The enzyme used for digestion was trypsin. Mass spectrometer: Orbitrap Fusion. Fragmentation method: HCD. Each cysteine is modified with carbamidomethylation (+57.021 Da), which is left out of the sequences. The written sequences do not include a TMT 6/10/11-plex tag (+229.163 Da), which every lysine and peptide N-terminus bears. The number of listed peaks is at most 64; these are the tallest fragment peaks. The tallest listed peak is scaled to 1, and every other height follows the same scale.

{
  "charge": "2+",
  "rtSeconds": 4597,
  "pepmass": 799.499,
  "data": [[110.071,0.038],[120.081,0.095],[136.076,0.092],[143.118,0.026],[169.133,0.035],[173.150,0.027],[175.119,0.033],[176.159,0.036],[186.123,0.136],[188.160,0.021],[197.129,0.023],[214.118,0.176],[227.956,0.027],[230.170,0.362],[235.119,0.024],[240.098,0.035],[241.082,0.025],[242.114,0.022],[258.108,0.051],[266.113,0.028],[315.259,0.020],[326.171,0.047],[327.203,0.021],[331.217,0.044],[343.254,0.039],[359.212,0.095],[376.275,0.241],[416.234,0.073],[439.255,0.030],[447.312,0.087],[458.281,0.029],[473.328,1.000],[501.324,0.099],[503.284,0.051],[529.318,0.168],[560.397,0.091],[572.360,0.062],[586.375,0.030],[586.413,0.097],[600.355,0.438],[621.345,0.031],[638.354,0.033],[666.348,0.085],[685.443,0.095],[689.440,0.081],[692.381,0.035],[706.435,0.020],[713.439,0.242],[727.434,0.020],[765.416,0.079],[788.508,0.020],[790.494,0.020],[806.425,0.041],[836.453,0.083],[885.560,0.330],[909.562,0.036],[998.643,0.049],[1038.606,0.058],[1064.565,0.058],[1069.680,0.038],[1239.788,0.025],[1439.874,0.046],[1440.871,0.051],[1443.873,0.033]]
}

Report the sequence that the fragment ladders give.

Precursor m/z 799.499 at 2+ works out to 1596.983 Da neutral mass.

y-ion series, C-terminus onward, starting at 19.018 (water plus a proton):
y1 376.275: +357.257 = K(+229.16)
y2 447.312: +71.037 = A
y3 560.397: +113.085 = L/I
y4 689.440: +129.043 = E
y5 788.508: +99.068 = V
y6 885.560: +97.052 = P
y7 998.643: +113.083 = L/I
y8 1069.680: +71.037 = A
y10 1239.788: +170.108 = a gap that could be A + V, or G + L/I
End of the y ladder to MH+: 358.20 = E with the terminal +229.16

Beginning at a proton (1.007), read the b ions from the N-terminus:
b1 359.212: +358.205 = E with the terminal +229.16
b2 416.234: +57.022 = G
b3 529.318: +113.084 = L/I
b4 600.355: +71.037 = A
b5 713.439: +113.084 = L/I
b7 909.562: +196.123 = a gap that could be P + V
b8 1038.606: +129.044 = E
Interval from the last b ion to the full peptide (MH+ less H2O): 541.37 = an unresolved gap

Match: EGLALPVELAK, calculated mass 1596.986 Da. Note that the steps do not separate L from I.

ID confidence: secure, 99%
Annotated peaks: 230.17 cleaved tag | 326.17 PVE internal | 331.22 a1 | 359.21 b1 | 376.28 y1 | 416.23 b2 | 439.26 LPVE internal | 447.31 y2 | 501.32 a3 | 529.32 b3 | 560.40 y3 | 572.36 a4 | 600.36 b4 | 685.44 a5 | 689.44 y4 | 713.44 b5 | 788.51 y5 | 790.49 prec-H2O(2+) | 885.56 y6 | 909.56 b7 | 998.64 y7 | 1038.61 b8 | 1069.68 y8 | 1239.79 y10